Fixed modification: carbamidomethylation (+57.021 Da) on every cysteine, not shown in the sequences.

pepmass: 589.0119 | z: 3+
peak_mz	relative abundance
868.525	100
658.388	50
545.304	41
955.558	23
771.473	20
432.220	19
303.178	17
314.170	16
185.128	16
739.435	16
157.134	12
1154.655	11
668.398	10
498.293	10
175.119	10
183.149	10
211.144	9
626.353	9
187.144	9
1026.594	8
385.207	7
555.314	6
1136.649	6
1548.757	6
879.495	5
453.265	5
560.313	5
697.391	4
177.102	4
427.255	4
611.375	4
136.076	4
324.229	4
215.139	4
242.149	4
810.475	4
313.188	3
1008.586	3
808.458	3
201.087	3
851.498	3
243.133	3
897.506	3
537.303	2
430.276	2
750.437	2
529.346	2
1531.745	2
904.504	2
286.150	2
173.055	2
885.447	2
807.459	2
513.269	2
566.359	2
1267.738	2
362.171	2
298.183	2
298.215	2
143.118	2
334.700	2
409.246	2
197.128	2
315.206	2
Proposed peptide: LAELALGAASPLLLEQR [0.99]
Modified residues: none; Theoretical neutral mass: 1764.0145 Da; Precursor error: -0.4 ppm; Explained intensity: 84%; Bonds covered: 15 of 16; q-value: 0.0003; Source protein: Aromatic-amino-acid aminotransferase (phhC, P43336); Organism: Pseudomonas aeruginosa; Observed mass: 1764.014 Da; Residues the ladder does not order: L1-A2
Ions assigned: a2 = 157.134 | y1 = 175.119 | int PL-CO = 183.149 | b2 = 185.128 | int AE = 201.087 | int PL = 211.144 | int EL-CO = 215.139 | int ALG = 242.149 | int EL = 243.133 | y2-NH3 = 286.150 | int LAL = 298.215 | y2 = 303.178 | int ALGA = 313.188 | b3 = 314.170 | int PLL = 324.229 | int AELA = 385.207 | b4-H2O = 409.246 | b4 = 427.255 | y3 = 432.220 | b5 = 498.293 | y4 = 545.304 | int PLLLE = 566.359 | b6 = 611.375 | y5 = 658.388 | b7 = 668.398 | b8 = 739.435 | y6 = 771.473 | b9 = 810.475 | y7-NH3 = 851.498 | y7 = 868.525 | b10-H2O = 879.495 | b10 = 897.506 | y8 = 955.558 | y9-H2O = 1008.586 | y9 = 1026.594 | y11-H2O = 1136.649 | y11 = 1154.655 | y12 = 1267.738

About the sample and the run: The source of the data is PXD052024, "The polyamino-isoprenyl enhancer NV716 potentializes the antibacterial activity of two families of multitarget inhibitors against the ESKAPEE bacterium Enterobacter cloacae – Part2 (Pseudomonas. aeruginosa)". Material from Pseudomonas aeruginosa BWHPSA046 was analysed. Recorded for this sample: strain: PAO1; material: total cell lysate; extract: streptavidin enrichment of desthiobiotin-clicked proteins. The digestion used trypsin. MS used: Q Exactive Plus. The peak lists were processed by MaxQuant, which moves fragments of known charge to their 1+ m/z.